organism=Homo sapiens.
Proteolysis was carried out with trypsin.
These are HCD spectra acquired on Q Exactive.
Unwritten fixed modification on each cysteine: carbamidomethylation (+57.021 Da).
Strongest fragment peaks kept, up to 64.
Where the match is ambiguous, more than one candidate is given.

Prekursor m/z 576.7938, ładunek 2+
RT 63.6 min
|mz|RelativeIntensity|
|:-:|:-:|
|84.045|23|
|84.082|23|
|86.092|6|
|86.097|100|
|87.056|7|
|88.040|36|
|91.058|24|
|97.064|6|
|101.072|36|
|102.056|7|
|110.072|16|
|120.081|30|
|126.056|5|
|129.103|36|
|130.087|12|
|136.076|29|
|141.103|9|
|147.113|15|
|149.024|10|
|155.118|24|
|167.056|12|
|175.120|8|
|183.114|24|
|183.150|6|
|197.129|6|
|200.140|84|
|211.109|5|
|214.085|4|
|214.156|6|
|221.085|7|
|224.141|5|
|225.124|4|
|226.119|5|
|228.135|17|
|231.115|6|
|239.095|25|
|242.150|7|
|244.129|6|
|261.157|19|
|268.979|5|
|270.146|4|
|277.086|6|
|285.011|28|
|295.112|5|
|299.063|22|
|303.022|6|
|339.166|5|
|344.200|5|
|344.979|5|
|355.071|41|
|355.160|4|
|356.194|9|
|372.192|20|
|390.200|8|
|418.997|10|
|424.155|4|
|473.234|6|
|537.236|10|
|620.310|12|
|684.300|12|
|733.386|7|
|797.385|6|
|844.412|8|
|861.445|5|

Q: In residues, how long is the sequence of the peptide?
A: The peptide is 9 residues long.

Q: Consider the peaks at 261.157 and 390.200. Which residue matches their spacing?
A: They sit 129.043 apart, and that matches glutamate (E) (residue mass 129.043).

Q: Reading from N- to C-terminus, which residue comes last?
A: Lysine, written K.

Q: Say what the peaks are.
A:
147.113 y1+
261.157 y2+
390.200 y3+
537.236 y4+
684.300 y5+
797.385 y6+
228.135 b2+
356.194 b3+
129.103 y1-H2O+
130.087 y1-NH3+
244.129 y2-NH3+
372.192 y3-H2O+
473.234 y4-CH4SO+
620.310 y5-CH4SO+
733.386 y6-CH4SO+
861.445 y7-CH4SO+
211.109 b2-NH3+
339.166 b3-NH3+
87.056 a1+
200.140 a2+
424.155 FM[Oxidation]E internal
84.045 imm(E-H2O)
84.082 imm(K-NH3)
86.097 imm(L/I)
101.072 imm(Q)
102.056 imm(E)
120.081 imm(F)

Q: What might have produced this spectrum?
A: NLQLFM[Oxidation]ENK (prob. 0.99)

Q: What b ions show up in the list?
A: b2 and b3.

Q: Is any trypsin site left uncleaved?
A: None present.

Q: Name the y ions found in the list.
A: y1, y2, y3, y4, y5 and y6.